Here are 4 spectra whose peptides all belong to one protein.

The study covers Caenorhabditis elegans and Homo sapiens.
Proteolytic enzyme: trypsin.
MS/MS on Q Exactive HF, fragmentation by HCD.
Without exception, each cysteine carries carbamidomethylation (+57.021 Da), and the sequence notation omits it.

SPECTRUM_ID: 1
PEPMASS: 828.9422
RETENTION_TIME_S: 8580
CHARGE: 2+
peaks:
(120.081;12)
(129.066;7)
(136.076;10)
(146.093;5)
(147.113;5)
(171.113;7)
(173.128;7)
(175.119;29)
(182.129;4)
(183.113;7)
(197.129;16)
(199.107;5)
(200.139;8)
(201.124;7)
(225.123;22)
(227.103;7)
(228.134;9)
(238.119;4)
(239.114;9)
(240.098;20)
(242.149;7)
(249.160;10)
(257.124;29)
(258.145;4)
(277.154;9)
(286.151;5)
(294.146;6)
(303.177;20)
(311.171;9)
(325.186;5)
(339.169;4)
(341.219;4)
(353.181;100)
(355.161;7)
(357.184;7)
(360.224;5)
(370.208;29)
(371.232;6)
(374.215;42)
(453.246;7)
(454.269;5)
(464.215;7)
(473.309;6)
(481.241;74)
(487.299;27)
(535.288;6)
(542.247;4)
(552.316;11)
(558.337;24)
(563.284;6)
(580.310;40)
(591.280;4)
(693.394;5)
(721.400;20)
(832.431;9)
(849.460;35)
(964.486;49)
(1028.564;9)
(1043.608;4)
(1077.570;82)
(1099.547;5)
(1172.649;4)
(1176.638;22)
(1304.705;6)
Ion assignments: 136.076 imm(Y); 175.119 y1; 197.129 a2; 200.139 internal QV-CO; 225.123 b2; 228.134 internal QV; 242.149 internal LQ; 257.124 internal QQ; 286.151 y2-NH3; 303.177 y2; 325.186 a3; 341.219 internal QVL; 353.181 b3; 370.208 internal LQQ; 374.215 y3; 453.246 a4; 464.215 b4-NH3; 481.241 b4; 487.299 y4; 552.316 a5; 558.337 y5; 563.284 b5-NH3; 580.310 b5; 693.394 b6; 721.400 y6; 832.431 y7-NH3; 849.460 y7; 964.486 y8; 1077.570 y9; 1099.547 b9; 1176.638 y10; 1304.705 y11
Call: [Gln->pyro-Glu]-QLQQVLDQYALAQR (99%)

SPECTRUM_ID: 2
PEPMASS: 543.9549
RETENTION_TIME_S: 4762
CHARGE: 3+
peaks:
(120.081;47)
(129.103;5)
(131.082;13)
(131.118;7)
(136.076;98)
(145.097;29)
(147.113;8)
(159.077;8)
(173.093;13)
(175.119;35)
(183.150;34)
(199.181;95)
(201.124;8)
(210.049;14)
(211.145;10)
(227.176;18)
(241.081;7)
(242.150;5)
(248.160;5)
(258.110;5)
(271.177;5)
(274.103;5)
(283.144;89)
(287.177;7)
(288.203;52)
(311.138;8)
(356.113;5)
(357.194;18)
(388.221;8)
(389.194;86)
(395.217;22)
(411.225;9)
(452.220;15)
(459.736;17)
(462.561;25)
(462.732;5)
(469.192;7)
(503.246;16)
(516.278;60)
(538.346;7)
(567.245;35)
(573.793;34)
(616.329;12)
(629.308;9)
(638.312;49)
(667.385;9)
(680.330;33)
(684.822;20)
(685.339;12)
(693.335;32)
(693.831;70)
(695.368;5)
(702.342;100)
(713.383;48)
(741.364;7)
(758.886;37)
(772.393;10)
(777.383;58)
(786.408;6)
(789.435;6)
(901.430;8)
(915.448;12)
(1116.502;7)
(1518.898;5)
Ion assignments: 175.119 y1; 199.181 a2; 227.176 b2; 242.150 internal LQ; 258.110 internal QE; 271.177 y2-NH3; 287.177 y4++; 288.203 y2; 395.217 y6++; 459.736 y7++; 516.278 y8++; 573.793 y9++; 629.308 y10-H2O++; 638.312 y10++; 693.335 y11-H2O++; 693.831 y11-NH3++; 695.368 b6-NH3; 702.342 y11++; 758.886 y12++; 772.393 y6-NH3; 901.430 y7-NH3
Call: LLQEDLESERELR (99%)

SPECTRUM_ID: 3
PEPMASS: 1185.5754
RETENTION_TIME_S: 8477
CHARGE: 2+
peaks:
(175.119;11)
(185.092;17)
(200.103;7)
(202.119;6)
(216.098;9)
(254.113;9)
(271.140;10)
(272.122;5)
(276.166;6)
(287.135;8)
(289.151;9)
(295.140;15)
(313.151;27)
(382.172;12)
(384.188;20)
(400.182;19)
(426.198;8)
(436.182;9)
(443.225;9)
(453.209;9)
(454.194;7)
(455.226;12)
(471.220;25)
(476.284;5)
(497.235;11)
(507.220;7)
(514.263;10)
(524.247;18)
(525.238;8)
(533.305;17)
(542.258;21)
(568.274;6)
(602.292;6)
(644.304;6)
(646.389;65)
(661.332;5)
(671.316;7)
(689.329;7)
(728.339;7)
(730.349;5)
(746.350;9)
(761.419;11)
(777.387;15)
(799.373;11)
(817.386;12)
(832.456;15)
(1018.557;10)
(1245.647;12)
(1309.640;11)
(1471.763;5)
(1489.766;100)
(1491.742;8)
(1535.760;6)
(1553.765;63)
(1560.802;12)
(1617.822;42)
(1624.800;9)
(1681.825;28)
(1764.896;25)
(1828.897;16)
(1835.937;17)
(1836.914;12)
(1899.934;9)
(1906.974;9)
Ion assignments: 175.119 y1; 185.092 b2; 200.103 internal QA; 216.098 internal SQ; 254.113 b3-H2O; 271.140 internal QAA; 272.122 b3; 276.166 y2; 287.135 internal SQA; 295.140 internal PSQ-H2O; 313.151 internal PSQ; 382.172 b4-H2O; 384.188 internal PSQA; 400.182 b4; 443.225 a5; 453.209 b5-H2O; 454.194 b5-NH3; 455.226 internal PSQAA; 471.220 b5; 476.284 y4; 514.263 a6; 524.247 b6-H2O; 533.305 y5; 542.258 b6; 602.292 internal PSQAAF; 646.389 y6; 661.332 a7; 671.316 b7-H2O; 689.329 b7; 728.339 b8-H2O; 746.350 b8; 761.419 y7; 777.387 y15++; 799.373 b9-H2O; 817.386 b9; 832.456 y8; 1018.557 y10; 1245.647 y13-CH4SO; 1309.640 y13; 1489.766 y15-CH4SO; 1535.760 y15-H2O; 1553.765 y15; 1560.802 y16-CH4SO; 1617.822 y17-CH4SO; 1624.800 y16; 1681.825 y17; 1764.896 y18-CH4SO; 1828.897 y18; 1835.937 y19-CH4SO; 1899.934 y19; 1906.974 y20-CH4SO
Call: SPSQAAFGAPFGSM[Oxidation]SVADLGSLTR (99%)

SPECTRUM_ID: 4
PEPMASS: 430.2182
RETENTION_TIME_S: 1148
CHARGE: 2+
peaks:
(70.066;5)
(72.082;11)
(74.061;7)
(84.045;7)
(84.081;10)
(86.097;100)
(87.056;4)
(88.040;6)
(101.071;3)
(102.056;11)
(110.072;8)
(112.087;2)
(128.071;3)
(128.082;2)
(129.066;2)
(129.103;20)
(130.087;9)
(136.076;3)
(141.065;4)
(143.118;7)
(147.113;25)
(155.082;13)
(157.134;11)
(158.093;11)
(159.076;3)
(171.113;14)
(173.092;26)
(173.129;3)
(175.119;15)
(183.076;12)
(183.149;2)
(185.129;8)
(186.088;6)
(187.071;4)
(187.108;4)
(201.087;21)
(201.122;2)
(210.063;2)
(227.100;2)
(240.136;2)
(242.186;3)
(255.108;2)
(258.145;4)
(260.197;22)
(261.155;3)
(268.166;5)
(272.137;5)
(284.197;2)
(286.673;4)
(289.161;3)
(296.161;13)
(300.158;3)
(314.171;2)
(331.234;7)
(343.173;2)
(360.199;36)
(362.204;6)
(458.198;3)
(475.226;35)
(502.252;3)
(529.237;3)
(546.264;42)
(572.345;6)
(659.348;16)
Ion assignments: 84.045 imm(E-H2O); 86.097 imm(L/I); 87.056 imm(N); 88.040 imm(D); 102.056 a1; 112.087 imm(R-NH3); 157.134 internal AL-CO; 158.093 y1-NH3; 159.076 internal AD-CO; 173.092 a2; 175.119 y1; 183.076 b2-H2O; 185.129 internal AL; 186.088 internal AN; 187.071 internal AD; 201.087 b2; 272.137 y2-NH3; 289.161 y2; 296.161 b3-H2O; 300.158 internal LAD; 314.171 b3; 343.173 y3-NH3; 360.199 y3; 458.198 y4-NH3; 475.226 y4; 529.237 y5-NH3; 546.264 y5; 659.348 y6
Call: EALADANR (99%)

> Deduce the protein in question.
Paramyosin (unc-15, P10567, Caenorhabditis elegans).

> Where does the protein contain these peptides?
SPSQAAFGAPFGSMSVADLGSLTR (14-37), LLQEDLESERELR (44-56), EALADANR (441-448), QLQQVLDQYALAQR (591-604).

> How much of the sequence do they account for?
Coverage 7% (59/872 residues).